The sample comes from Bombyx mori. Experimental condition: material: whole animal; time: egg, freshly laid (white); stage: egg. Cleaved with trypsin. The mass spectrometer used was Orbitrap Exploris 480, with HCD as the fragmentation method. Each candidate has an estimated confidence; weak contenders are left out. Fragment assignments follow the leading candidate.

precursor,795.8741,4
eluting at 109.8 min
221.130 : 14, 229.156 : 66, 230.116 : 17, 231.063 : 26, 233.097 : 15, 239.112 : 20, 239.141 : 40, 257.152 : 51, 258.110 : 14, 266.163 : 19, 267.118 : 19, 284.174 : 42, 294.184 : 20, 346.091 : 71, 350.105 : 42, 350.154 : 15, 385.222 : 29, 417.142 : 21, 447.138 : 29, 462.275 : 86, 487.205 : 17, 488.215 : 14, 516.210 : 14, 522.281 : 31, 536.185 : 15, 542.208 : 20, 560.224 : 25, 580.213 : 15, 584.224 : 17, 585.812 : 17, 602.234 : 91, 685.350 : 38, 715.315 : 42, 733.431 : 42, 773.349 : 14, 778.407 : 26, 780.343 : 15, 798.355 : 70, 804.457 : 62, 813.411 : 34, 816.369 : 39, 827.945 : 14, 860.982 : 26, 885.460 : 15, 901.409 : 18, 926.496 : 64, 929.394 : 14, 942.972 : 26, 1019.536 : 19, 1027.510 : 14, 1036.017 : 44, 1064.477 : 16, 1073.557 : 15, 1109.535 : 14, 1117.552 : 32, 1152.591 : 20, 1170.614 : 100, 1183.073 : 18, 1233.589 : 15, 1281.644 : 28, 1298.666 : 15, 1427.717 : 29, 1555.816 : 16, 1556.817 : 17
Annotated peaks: y2 284.17, y3 385.22, y4 522.28, y5 685.35, y6 813.41, y7 926.50, y8 1073.56, y9 1170.61, y9++ 585.81, y10 1298.67, y11 1427.72, y12 1555.82, y12++ 778.41, y13++ 827.95, y14++ 885.46, y15++ 942.97, y16++ 1036.02, y17++ 1117.55, y18++ 1183.07, y19++ 1233.59, b2 257.15, b4 487.21, b5 602.23, b6 715.32, b7 816.37, y2-H2O 266.16, y9-H2O 1152.59, y10-NH3 1281.64, y16-NH3++ 1027.51, b2-H2O 239.14, b5-H2O 584.22, b7-H2O 798.36, b8-H2O 929.39, a2 229.16, EQ-CO internal 230.12, DD internal 231.06, TM internal 233.10, EQ internal 258.11, DDD internal 346.09, YW internal 350.15, WDD internal 417.14, TDDD internal 447.14, WDDV internal 516.21, y12 M+1 1556.82
Proposed sequence: [Acetyl]-ITDDDLTMYWDDVKEQPFLQYHTHK
Conf.: probable, 90%
Monoisotopic mass: 3179.4546 Da; Mass error: +4.0 ppm; Matched intensity: 73%; Bond coverage: 21 of 24; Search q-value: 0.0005; Measured neutral mass: 3179.467 Da; Order taken from the database: I1-T2, H24-K25